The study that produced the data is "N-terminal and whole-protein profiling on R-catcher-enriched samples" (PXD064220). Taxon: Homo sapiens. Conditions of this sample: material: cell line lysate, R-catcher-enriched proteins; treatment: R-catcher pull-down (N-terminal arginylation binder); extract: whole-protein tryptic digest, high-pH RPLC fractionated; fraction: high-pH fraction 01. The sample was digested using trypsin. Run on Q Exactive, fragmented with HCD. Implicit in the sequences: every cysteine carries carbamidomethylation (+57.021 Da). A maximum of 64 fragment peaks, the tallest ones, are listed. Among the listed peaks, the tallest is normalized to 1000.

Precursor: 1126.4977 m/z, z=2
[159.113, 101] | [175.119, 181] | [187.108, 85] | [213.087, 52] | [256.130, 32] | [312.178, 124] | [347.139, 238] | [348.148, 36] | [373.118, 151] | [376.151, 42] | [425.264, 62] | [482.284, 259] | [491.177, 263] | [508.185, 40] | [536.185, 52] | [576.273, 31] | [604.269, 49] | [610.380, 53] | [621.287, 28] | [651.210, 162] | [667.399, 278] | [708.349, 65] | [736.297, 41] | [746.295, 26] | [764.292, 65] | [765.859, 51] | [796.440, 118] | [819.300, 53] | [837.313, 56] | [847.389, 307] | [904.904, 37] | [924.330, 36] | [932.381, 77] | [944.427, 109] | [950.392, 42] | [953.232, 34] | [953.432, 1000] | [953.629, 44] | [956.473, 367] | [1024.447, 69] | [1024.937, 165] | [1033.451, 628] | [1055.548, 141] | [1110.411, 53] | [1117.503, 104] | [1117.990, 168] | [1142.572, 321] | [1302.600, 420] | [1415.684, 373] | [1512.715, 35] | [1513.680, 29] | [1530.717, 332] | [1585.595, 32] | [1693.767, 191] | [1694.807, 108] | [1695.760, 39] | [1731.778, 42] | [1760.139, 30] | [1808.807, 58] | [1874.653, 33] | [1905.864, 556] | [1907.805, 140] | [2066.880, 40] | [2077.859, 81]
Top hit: SVCPDYDLCSVCEGKGLHR (almost certain, 99%)
Modified residues: only the fixed ones
Share of listed intensity explained: 88%
Taxon: Homo sapiens
Cleavage: one end was not made by the enzyme
Identified fragments:
mz,ion
159.113,a2
175.119,y1
187.108,b2
213.087,internal PD
312.178,y2
347.139,b3
373.118,internal CPD
376.151,internal PDY
425.264,y3
482.284,y4
491.177,internal PDYD
610.380,y5
667.399,y6
708.349,y12++
764.292,internal PDYDLC
765.859,y13++
796.440,y7
819.300,b7-H2O
837.313,b7
847.389,y14++
904.904,y15++
932.381,b8-H2O
944.427,y16-H2O++
950.392,b8
953.432,y16++
956.473,y8
1024.447,y17-H2O++
1024.937,y17-NH3++
1033.451,y17++
1055.548,y9
1110.411,b9
1117.503,precursor-H2O++
1117.990,precursor-NH3++
1142.572,y10
1302.600,y11
1415.684,y12
1512.715,y13-H2O
1513.680,y13-NH3
1530.717,y13
1585.595,b13
1693.767,y14
1808.807,y15
1905.864,y16
2077.859,b18